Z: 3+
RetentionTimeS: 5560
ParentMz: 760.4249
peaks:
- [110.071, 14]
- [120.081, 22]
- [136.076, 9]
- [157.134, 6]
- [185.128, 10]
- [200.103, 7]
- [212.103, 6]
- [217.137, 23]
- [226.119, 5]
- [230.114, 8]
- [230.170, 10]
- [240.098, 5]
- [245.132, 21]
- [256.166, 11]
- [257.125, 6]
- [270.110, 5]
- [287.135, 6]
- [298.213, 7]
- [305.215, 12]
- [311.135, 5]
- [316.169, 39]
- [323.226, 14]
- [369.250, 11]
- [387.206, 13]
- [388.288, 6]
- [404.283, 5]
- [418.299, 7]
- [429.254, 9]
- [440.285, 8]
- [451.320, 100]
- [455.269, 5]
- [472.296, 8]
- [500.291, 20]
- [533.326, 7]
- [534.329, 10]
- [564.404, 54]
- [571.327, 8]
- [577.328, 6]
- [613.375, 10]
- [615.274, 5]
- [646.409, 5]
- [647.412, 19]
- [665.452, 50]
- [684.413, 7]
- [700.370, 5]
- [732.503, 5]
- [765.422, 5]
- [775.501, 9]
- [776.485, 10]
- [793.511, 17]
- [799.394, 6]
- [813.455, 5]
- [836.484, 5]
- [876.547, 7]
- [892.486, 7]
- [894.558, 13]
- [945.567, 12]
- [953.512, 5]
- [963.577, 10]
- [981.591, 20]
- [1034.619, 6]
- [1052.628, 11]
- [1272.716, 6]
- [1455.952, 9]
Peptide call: MLALALAESAQQASTQTLK(tmtpro) (confidence 99%)
Modifications: a TMTpro tag on K19 | Error: +0.1 ppm | Backbone bonds with an ion: 14 of 18 | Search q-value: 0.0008 | Precursor neutral mass: 2278.253 Da | Order taken from the database: M1-L2, S9-Q12
Peak identities: 157.13 int. LA-28, 185.13 int. LA, 200.10 int. AQ, 212.10 int. TQ-18, 217.14 a2, 230.11 int. TQ, 245.13 b2, 256.17 int. ALA, 257.13 int. QQ, 287.14 int. SAQ, 298.21 int. LAL, 305.22 intact tag, 316.17 b3, 369.25 int. LALA, 429.25 b4, 451.32 y1, 472.30 a5, 500.29 b5, 564.40 y2, 613.38 b6, 665.45 y3, 684.41 b7, 775.50 y4-18, 776.49 y4-17, 793.51 y4, 813.46 b8, 876.55 y5-18, 894.56 y5, 953.51 b10-18, 963.58 y6-18, 981.59 y6, 1034.62 y7-18, 1052.63 y7

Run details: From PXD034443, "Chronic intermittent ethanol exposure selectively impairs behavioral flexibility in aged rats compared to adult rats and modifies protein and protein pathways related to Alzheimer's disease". Source organism: Rattus norvegicus. Recorded for this sample: material: hippocampus; time: young adult (8 weeks old at start); tmt mix: ethanol gavage and water gavage rats; fraction: 9. Protease used: trypsin. For these measurements the instrument was Q Exactive HF.